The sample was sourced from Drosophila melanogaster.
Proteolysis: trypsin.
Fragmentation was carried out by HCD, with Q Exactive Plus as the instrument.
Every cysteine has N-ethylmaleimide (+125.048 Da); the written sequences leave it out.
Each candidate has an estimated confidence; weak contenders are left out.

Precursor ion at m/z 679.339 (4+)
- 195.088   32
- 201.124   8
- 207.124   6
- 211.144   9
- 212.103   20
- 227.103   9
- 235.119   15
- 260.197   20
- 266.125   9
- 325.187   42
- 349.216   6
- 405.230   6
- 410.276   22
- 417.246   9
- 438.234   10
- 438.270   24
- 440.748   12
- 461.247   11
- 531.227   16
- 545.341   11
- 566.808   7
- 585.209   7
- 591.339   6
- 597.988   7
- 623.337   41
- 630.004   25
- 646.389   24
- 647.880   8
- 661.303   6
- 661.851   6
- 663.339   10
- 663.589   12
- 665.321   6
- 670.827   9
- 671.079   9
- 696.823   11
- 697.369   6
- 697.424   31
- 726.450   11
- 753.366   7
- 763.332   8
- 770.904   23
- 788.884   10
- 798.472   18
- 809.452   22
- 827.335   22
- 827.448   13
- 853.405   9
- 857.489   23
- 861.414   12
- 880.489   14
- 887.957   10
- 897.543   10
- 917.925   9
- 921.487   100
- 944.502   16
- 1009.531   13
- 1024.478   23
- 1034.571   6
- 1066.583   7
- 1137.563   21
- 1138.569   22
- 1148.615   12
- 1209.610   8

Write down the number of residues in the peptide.
24 residues long.

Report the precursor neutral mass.
2713.327 Da, calculated as (m/z − 1.00728) × 4.

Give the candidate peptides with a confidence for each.
* GHAM[Oxidation]GDLEPHIFALAEEAYTKLER (confidence 99%)

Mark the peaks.
m/z 195.088: b2+
m/z 266.125: b3+
m/z 405.230: y6++
m/z 417.246: y3+
m/z 440.748: y7++
m/z 531.227: b10++
m/z 545.341: y4+
m/z 585.209: b6+
m/z 630.004: y16+++
m/z 646.389: y5+
m/z 661.303: b12++
m/z 661.851: y11++
m/z 663.339: precursor-CH4SO++++
m/z 663.589: precursor-CH4SO++++ M+1
m/z 696.823: b13++
m/z 697.369: y12++
m/z 753.366: b14++
m/z 763.332: b8-CH4SO+
m/z 770.904: y13++
m/z 788.884: b15++
m/z 809.452: y6+
m/z 827.335: b8+
m/z 827.448: y14++
m/z 853.405: b16++
m/z 880.489: y7+
m/z 917.925: b17++
m/z 944.502: y16++
m/z 1009.531: y8+
m/z 1138.569: y9+
m/z 1209.610: y10+

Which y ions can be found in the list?
y3, y4, y5, y6, y7, y8, y9, y10, y11, y12, y13, y14 and y16.